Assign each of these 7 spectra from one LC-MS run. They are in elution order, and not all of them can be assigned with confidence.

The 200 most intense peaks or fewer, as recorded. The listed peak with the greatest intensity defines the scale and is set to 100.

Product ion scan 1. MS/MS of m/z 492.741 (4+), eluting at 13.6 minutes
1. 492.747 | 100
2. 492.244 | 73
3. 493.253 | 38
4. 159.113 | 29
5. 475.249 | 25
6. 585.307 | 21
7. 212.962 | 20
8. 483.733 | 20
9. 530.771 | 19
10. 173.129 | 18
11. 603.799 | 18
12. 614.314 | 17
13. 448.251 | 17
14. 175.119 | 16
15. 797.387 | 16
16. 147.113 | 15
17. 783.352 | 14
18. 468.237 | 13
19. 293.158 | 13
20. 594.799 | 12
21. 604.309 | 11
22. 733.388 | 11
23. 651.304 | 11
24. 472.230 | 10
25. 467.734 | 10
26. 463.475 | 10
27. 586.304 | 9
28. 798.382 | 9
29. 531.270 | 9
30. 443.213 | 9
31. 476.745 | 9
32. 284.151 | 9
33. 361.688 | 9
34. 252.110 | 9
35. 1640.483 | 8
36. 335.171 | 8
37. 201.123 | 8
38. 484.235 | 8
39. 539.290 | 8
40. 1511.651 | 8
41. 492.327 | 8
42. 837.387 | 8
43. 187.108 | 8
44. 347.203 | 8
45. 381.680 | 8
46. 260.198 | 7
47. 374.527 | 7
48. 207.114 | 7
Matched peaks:
* 493.25 = internal QLNH
* 475.25 = y8^2
* 585.31 = y5
* 530.77 = y9-NH3^2
* 603.80 = y10^2
* 614.31 = b5
* 448.25 = y4
* 175.12 = y1
* 293.16 = y5^2
* 594.80 = y10-H2O^2
* 531.27 = y9-NH3^2 13C
* 284.15 = y5-H2O^2
* 361.69 = y6^2
* 252.11 = internal NH
* 837.39 = b14-H2O^2
* 347.20 = y3
Peptide: KLDQEM(+15.99)EQLNHHTATR picked at isotope +1 [firm, 99%]
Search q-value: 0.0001

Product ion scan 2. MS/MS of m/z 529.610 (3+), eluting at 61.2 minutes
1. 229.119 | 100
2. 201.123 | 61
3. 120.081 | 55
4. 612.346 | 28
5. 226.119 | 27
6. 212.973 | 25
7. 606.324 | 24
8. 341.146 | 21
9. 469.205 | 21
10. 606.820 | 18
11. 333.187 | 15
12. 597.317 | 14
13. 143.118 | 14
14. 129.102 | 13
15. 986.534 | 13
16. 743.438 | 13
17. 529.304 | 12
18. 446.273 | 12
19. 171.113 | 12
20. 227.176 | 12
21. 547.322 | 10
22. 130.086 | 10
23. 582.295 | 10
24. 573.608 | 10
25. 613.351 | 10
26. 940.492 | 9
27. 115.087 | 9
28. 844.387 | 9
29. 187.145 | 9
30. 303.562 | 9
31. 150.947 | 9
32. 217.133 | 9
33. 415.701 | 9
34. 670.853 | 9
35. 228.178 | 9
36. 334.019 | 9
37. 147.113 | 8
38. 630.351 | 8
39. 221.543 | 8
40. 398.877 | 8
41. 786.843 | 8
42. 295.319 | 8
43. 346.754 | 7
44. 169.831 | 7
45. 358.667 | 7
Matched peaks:
* 229.12 = b2
* 201.12 = a2
* 120.08 = imm. F
* 612.35 = y6-H2O
* 226.12 = internal PQ
* 606.32 = y11^2
* 341.15 = internal PQD
* 469.21 = internal PQDQ
* 333.19 = y3
* 597.32 = y11-H2O^2
* 986.53 = y9
* 743.44 = y7
* 446.27 = y4
* 547.32 = y5
* 613.35 = y6-H2O 13C
* 844.39 = b7
* 670.85 = y12-H2O^2
* 630.35 = y6
Peptide: VEFPQDQLT(-18.01)TLTGR [good, 85%]
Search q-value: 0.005

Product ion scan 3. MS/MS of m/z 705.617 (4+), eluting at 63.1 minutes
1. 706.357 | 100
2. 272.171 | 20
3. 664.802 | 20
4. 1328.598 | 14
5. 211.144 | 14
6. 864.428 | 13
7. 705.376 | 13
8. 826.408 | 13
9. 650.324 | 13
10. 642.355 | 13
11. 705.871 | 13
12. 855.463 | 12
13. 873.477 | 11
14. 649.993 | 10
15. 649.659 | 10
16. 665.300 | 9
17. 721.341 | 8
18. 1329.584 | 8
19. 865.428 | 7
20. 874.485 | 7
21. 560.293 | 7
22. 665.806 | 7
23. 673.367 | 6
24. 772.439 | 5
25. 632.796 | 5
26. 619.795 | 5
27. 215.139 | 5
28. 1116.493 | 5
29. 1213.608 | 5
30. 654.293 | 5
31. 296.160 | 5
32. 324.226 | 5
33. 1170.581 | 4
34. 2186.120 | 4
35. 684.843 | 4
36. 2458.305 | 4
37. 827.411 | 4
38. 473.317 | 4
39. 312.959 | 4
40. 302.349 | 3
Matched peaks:
* 664.80 = y11^2
* 1328.60 = y11
* 211.14 = internal PI
* 864.43 = y7
* 826.41 = y14^2
* 650.32 = y17^3 13C2
* 855.46 = b8-H2O
* 873.48 = b8
* 649.99 = y17^3 13C
* 649.66 = y17^3
* 665.30 = y11^2 13C
* 721.34 = y12^2
* 865.43 = y7 13C
* 874.49 = b8 13C
* 560.29 = b5
* 665.81 = y11^2 13C2
* 673.37 = b6
* 772.44 = b7
* 215.14 = internal TI
* 1116.49 = y9
* 654.29 = y5
* 296.16 = internal TPP
* 324.23 = internal PII
Peptide: KAGW(+15.99)TIVTPPTPIIPDDHPLWM(+15.99)SSK [speculative, 35%]

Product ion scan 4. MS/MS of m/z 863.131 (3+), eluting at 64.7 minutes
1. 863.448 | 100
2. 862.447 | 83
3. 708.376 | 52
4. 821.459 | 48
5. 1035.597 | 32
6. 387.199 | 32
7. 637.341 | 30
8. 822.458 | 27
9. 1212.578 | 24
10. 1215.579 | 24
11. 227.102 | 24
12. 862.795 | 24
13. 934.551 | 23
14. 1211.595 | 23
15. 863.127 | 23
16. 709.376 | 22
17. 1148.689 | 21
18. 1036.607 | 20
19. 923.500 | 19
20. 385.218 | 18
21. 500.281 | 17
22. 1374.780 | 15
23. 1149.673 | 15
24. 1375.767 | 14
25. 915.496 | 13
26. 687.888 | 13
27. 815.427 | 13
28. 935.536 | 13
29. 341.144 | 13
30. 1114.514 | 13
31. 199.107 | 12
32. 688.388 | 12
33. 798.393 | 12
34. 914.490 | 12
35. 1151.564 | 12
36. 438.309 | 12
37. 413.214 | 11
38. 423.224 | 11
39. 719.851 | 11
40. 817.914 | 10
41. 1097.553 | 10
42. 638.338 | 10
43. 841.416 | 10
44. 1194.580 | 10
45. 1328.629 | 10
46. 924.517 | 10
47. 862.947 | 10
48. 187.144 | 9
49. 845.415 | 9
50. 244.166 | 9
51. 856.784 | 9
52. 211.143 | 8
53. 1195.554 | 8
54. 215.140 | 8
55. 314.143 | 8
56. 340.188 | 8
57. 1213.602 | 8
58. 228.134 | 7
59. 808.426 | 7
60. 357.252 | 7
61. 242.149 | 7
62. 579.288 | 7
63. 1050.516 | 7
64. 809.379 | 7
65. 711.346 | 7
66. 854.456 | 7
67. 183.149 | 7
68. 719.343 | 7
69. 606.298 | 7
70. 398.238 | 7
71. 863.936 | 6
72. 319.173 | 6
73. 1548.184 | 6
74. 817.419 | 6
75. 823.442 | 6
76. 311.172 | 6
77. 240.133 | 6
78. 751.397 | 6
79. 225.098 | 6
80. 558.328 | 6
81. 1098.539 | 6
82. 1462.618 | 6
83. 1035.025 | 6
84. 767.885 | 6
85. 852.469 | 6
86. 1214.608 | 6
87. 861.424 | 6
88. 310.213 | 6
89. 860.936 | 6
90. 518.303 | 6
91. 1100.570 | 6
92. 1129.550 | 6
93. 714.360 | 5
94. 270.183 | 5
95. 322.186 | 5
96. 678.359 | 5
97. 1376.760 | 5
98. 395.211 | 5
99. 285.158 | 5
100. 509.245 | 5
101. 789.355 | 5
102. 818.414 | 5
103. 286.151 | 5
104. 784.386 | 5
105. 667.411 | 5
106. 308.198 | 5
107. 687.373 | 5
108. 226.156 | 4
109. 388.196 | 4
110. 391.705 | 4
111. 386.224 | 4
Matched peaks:
* 708.38 = y6
* 821.46 = y7
* 1035.60 = y9
* 387.20 = y3
* 637.34 = y5
* 822.46 = y7 13C
* 227.10 = internal PE
* 934.55 = y8
* 1211.60 = b10
* 709.38 = y6 13C
* 1148.69 = y10
* 1036.61 = y9 13C
* 923.50 = b8
* 500.28 = y4
* 1374.78 = y12
* 687.89 = y12^2
* 341.14 = internal NPE
* 199.11 = internal PE-CO
* 688.39 = y12^2 13C
* 438.31 = b4
* 719.85 = b12^2 13C
* 817.91 = b14-NH3^2
* 1097.55 = b9
* 1194.58 = b10-NH3
* 187.14 = internal LT-CO
* 856.78 = precursor-NH3^3
* 211.14 = b4-NH3^2
* 215.14 = internal LT
* 340.19 = internal PEL
* 719.34 = b12^2
* 606.30 = b10^2
* 319.17 = y5^2
* 817.42 = b14-H2O^2
* 1035.03 = b18-NH3^2
* 852.47 = b7
* 310.21 = internal PLV
* 518.30 = y9^2
* 322.19 = internal IAH
* 818.41 = b14-NH3^2 13C
* 226.16 = b2
Peptide: KPLVNNWAC(+71.04)NPELTLIAHLPDR picked at isotope +2 [firm, 98%]
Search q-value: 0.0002

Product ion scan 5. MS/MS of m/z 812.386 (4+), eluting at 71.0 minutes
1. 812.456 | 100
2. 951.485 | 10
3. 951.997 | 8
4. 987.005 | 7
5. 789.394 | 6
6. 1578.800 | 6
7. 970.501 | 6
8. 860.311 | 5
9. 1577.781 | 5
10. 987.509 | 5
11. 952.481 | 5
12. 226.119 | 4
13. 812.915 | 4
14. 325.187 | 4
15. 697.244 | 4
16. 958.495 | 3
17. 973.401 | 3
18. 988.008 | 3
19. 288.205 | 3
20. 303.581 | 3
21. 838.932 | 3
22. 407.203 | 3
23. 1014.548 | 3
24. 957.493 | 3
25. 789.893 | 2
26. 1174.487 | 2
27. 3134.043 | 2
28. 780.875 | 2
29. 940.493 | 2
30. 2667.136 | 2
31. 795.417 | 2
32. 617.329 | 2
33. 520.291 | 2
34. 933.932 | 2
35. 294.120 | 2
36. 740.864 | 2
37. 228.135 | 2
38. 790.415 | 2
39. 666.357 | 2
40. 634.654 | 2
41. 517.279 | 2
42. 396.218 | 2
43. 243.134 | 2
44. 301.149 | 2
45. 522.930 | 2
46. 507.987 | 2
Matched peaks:
* 951.49 = y16^2
* 987.01 = y17^2
* 789.39 = y13^2
* 860.31 = b7
* 1577.78 = y13
* 987.51 = y17^2 13C
* 226.12 = internal PQ
* 325.19 = internal PQV
* 697.24 = b6
* 973.40 = b8
* 988.01 = y17^2 13C2
* 838.93 = y14^2
* 789.89 = y13^2 13C
* 1174.49 = b10
* 780.88 = y13-NH3^2
* 617.33 = y5
* 740.86 = y12^2
* 228.14 = internal QV
* 634.65 = y16^3
* 243.13 = internal LE
* 301.15 = internal SNV
Peptide: AM(+15.99)DDTFYLSNVAPQVPHLNQNAWNNLEK picked at isotope +1 [tentative, 60%]; or AM(+15.99)DDTFYLSN(+0.98)VAPQVPHLNQNAWNNLEK [speculative, 30%]

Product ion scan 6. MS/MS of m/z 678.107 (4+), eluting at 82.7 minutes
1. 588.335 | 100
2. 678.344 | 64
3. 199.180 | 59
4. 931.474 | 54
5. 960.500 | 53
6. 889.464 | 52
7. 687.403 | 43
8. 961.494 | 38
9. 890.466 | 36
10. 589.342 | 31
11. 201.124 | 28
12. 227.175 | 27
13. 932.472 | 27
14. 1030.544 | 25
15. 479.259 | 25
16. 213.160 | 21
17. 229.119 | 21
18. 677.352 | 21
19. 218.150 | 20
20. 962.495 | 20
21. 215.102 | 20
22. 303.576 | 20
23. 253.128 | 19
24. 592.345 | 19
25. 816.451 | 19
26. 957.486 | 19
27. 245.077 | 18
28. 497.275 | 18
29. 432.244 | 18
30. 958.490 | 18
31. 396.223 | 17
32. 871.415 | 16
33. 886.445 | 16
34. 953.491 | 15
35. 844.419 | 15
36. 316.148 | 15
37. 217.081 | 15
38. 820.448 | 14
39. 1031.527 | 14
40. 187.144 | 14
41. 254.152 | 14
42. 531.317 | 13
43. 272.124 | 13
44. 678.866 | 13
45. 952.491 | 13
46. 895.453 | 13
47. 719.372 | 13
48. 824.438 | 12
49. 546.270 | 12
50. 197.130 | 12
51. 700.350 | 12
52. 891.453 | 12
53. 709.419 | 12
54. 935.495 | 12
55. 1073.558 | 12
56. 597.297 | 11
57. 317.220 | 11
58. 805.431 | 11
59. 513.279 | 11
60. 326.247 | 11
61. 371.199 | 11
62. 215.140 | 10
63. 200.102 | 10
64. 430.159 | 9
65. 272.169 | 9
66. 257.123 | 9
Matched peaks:
* 588.34 = y6
* 931.47 = y9
* 687.40 = y7
* 589.34 = y6 13C
* 201.12 = a2
* 932.47 = y9 13C
* 1030.54 = y10
* 229.12 = b2
* 218.15 = y2
* 816.45 = y8
* 497.28 = internal PVGAAT
* 432.24 = y4
* 396.22 = internal PVGAA
* 316.15 = b3
* 820.45 = y17^2
* 254.15 = internal PVG
* 531.32 = y5
* 272.12 = internal GVD
* 700.35 = b7-H2O
* 317.22 = y3
* 200.10 = internal GAA
Peptide: LDSLTTSFGFPVGAATLVDEVGVDVAK picked at isotope +1 [good, 90%]
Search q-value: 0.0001

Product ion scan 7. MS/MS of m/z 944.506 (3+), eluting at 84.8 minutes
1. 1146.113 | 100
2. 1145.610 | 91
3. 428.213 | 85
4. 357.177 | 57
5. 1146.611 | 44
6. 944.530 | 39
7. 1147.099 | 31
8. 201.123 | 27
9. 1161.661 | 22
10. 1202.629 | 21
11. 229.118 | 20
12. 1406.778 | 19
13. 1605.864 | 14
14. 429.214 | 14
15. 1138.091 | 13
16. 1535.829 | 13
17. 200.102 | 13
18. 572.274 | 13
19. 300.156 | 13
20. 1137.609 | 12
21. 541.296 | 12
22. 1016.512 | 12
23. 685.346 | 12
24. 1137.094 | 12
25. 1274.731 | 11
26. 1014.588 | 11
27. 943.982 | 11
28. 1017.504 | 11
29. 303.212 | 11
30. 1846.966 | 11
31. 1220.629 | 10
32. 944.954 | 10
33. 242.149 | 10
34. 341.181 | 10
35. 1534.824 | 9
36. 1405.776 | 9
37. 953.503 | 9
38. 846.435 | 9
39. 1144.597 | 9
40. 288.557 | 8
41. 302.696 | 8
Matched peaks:
* 1146.11 = y20^2 13C
* 1145.61 = y20^2
* 428.21 = b4
* 357.18 = b3
* 1146.61 = y20^2 13C2
* 201.12 = a2
* 1161.66 = y9
* 229.12 = b2
* 1406.78 = y11 13C
* 1605.86 = y13
* 429.21 = b4 13C
* 1535.83 = y12 13C
* 200.10 = internal QA
* 541.30 = b5
* 1137.09 = y20-NH3^2
* 1274.73 = y10
* 1014.59 = y8
* 303.21 = y2
* 242.15 = internal IQ
* 1534.82 = y12
* 1405.78 = y11
Peptide: DIQALPTGSTQLAEMIFNLLLEEKR picked at isotope +1 [good, 90%]
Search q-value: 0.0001

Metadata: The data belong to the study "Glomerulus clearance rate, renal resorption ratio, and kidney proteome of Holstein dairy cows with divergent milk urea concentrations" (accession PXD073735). The sample material stems from Bos taurus. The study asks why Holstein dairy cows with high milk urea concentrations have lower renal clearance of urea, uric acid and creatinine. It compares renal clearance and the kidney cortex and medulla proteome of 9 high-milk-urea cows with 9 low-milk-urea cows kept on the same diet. Sample details: strain: German Holstein; material: kidney cortex and medulla; medium: total mixed ration, 15% crude protein. The digesting enzyme was trypsin. Recorded on Q Exactive HF.